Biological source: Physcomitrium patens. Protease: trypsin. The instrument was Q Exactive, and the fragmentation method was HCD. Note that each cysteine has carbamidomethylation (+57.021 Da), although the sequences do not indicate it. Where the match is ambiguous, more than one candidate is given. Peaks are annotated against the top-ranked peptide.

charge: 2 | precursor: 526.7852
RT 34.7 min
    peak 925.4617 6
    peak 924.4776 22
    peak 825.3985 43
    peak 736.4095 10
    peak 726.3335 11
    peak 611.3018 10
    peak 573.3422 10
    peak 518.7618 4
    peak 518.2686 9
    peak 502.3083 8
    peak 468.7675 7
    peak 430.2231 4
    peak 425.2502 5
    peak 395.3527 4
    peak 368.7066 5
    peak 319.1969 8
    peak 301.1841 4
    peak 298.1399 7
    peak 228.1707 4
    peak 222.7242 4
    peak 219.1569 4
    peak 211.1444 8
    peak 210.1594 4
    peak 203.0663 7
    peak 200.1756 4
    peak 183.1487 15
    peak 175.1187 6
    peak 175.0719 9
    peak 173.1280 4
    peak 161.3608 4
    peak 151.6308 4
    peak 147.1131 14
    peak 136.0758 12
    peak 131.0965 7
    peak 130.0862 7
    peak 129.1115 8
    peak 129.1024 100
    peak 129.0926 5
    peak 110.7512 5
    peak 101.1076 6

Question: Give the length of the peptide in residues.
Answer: 9 residues.

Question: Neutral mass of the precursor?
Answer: Computed: 1051.556 Da. Method: (m/z − 1.00728) × 2.

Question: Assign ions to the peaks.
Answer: 101.11: a1 | 129.10: y1-H2O | 130.09: y1-NH3 | 136.08: Y immonium | 147.11: y1 | 200.18: a2 | 210.16: b2-H2O | 211.14: b2-NH3 | 228.17: b2 | 301.18: y3-H2O | 319.20: y3 | 430.22: y4-H2O | 518.27: p-NH3++ | 611.30: y5 | 726.33: y6 | 825.40: y7 | 924.48: y8

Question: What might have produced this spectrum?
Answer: KVVDYETAK
Estimated confidence: high, 99%

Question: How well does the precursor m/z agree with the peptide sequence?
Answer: The calculated m/z comes out at 526.7848, for an error of +0.8 ppm.

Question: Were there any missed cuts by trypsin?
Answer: Missed after K1; count 1.

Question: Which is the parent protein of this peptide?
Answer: Rab1/RabD-family small GTPase (LOC112289771, A0A7I4AJL0), residues 131 to 139; the same sequence is also encoded elsewhere (other genes: 2).